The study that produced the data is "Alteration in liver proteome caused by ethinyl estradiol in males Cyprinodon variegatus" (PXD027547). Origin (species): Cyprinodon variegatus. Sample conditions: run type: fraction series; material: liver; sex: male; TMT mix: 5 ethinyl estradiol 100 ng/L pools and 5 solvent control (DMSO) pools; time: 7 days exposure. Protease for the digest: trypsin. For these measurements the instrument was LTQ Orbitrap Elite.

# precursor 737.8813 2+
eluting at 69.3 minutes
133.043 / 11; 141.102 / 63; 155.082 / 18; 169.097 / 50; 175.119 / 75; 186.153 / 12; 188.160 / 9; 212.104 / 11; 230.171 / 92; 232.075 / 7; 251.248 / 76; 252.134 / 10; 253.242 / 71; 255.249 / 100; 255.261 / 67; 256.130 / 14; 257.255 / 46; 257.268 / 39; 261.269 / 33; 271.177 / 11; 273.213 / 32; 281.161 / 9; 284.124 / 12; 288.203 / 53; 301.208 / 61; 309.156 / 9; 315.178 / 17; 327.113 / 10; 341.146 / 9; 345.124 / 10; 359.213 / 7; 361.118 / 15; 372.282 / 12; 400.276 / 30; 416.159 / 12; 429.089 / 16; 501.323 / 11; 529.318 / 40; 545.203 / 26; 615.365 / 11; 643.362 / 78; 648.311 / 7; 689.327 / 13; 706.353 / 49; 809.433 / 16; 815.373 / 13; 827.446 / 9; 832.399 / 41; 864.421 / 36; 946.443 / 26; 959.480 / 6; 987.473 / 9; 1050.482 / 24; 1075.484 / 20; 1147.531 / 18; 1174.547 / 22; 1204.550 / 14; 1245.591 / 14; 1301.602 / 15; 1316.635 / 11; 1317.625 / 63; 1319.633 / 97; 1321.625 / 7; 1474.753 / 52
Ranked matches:
* [+229.1629]-AVENPSC[+57.0215]AEIR (confident)
Modified residues: a TMT 6/10/11-plex tag on the N-terminus and carbamidomethylation on C7
Molecular formula: C58[13C]4H104N17[15N]O21S
Mass error: +2.2 ppm
Cleavages seen: 8 of 10
Protein's organism: Cyprinodon variegatus
Precursor neutral mass: 1473.748 Da
Stretches of unproven order: P5-S6, A8-E9
Annotated peaks:
- 133.043: Imm-C(cam)
- 175.119: y1
- 230.171: cleaved tag
- 271.177: y2-NH3
- 273.213: a1
- 288.203: y2
- 301.208: b1
- 327.113: int(PSC[+57.0215]-H2O)
- 341.146: int(ENP)
- 345.124: int(PSC[+57.0215])
- 361.118: int(C[+57.0215]AE)
- 372.282: a2
- 400.276: b2
- 416.159: int(PSC[+57.0215]A)
- 501.323: a3
- 529.318: b3
- 545.203: int(PSC[+57.0215]AE)
- 615.365: a4
- 643.362: b4
- 648.311: y5
- 809.433: b6-H2O
- 815.373: y7-NH3
- 827.446: b6
- 832.399: y7
- 946.443: y8
- 959.480: a7
- 987.473: b7
- 1075.484: y9
- 1174.547: y10
- 1474.753: precursor